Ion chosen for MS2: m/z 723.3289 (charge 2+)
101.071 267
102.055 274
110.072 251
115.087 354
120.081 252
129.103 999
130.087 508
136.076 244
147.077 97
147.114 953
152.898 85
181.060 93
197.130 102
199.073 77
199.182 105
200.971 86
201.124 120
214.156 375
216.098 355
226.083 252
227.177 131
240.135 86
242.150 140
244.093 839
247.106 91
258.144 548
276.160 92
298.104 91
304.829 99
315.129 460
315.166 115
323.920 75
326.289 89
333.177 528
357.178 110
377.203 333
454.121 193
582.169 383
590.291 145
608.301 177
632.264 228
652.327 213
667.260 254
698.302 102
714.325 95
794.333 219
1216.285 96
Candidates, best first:
* NEADQLVFQTEK with an aluminium ion in place of three protons (+23.958 Da); the site is not settled: 0.90
Protein match: Chaperone protein DnaK (dnaK, P17820) | Residues: 507-518 | Observed mass: 1444.643 Da
Fragment matches:
m/z 147.114: y1
m/z 276.160: y2
m/z 377.203: y3
m/z 652.327: y5
m/z 244.093: b2
m/z 315.129: b3
m/z 454.121: b4
m/z 582.169: b5
m/z 794.333: b7
m/z 129.103: y1-H2O
m/z 130.087: y1-NH3
m/z 258.144: y2-H2O
m/z 226.083: b2-H2O
m/z 298.104: b3-NH3
m/z 216.098: a2
m/z 714.325: p-H2O^2
m/z 214.156: int QL-CO
m/z 242.150: int QL
m/z 101.071: immonium Q
m/z 102.055: immonium E
m/z 120.081: immonium F

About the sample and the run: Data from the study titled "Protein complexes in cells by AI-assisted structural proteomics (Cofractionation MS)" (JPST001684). The sample was sourced from Bacillus subtilis subsp. subtilis str. 168. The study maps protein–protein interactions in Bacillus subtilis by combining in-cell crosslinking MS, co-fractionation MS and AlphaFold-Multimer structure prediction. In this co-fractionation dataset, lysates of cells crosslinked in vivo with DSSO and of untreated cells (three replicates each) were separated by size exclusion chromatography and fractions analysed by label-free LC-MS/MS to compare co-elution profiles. Experimental condition: strain: 168. Enzyme: trypsin. Instrument for these spectra: Q Exactive.